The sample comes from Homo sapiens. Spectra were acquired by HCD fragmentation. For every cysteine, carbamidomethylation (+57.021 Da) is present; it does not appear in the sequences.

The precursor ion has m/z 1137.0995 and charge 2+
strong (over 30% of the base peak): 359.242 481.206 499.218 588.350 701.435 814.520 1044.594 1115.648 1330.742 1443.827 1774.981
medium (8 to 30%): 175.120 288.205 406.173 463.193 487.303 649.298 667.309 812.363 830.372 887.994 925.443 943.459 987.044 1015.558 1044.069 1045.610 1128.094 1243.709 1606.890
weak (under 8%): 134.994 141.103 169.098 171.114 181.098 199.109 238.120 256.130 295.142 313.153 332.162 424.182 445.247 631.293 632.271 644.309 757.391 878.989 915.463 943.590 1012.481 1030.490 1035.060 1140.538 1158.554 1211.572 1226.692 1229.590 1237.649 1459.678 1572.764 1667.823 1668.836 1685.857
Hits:
1. GEGGPTPAYLSQATELITQALR (prob. 99%)
Molecular formula: C99H161N27O34; Monoisotopic mass: 2272.1699 Da; Backbone bonds with an ion: 17 of 21; From protein: Sorting nexin-15 (SNX15, Q9NRS6); Position in protein: 260-281
Fragment annotation:
ion	m/z
y1	175.120
y2	288.205
y3	359.242
y4	487.303
y5	588.350
y6	701.435
y7	814.520
y10	1115.648
y11	1243.709
y12	1330.742
y13	1443.827
y14	1606.890
y16	1774.981
y16++	887.994
y18++	987.044
y19++	1015.558
y20++	1044.069
b6	499.218
b8	667.309
b9	830.372
b10	943.459
b11	1030.490
b12	1158.554
b13	1229.590
b15	1459.678
b16	1572.764
b17	1685.857
y11-NH3	1226.692
y16-H2O++	878.989
y20-H2O++	1035.060
b6-H2O	481.206
b8-H2O	649.298
b9-H2O	812.363
b10-H2O	925.443
b11-H2O	1012.481
b12-H2O	1140.538
b13-H2O	1211.572
b17-NH3	1668.836
a10	915.463
precursor-H2O++	1128.094
int(PA-CO)	141.103
int(PA)	169.098
int(PT-CO)	171.114
int(PT-H2O)	181.098
int(PT)	199.109
int(GPT-H2O)	238.120
int(GPT)	256.130
int(GGPT)	313.153
int(PAY)	332.162
int(PAYL)	445.247